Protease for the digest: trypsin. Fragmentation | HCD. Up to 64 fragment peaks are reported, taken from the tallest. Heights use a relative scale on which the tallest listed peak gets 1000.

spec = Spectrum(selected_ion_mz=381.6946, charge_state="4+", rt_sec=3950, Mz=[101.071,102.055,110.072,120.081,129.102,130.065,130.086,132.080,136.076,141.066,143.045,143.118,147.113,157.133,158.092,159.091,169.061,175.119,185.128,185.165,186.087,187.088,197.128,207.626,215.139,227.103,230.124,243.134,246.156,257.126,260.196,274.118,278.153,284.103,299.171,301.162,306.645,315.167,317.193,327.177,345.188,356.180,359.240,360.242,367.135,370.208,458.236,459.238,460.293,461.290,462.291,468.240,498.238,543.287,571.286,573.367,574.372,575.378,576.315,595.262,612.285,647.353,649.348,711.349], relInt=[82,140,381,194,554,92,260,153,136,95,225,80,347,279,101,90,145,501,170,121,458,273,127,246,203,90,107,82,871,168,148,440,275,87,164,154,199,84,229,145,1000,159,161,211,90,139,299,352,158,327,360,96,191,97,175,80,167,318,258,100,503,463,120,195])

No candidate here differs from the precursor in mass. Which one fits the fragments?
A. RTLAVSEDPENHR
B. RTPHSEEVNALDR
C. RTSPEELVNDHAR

Result: C, RTSPEELVNDHAR. Compare the matched b and y ions: 1 for A, 1 for B and 9 for C.

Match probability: 99%
Peaks accounted for: 102.055 (immonium E), 110.072 (immonium H), 158.092 (y1-NH3), 175.119 (y1), 246.156 (y2), 306.645 (y5 2+), 317.193 (a3), 327.177 (b3-H2O), 345.188 (b3), 356.180 (y6 2+), 367.135 (internal NDH), 468.240 (y8-H2O 2+), 498.238 (y4), 543.287 (a5), 571.286 (b5), 595.262 (y5-NH3), 612.285 (y5), 711.349 (y6)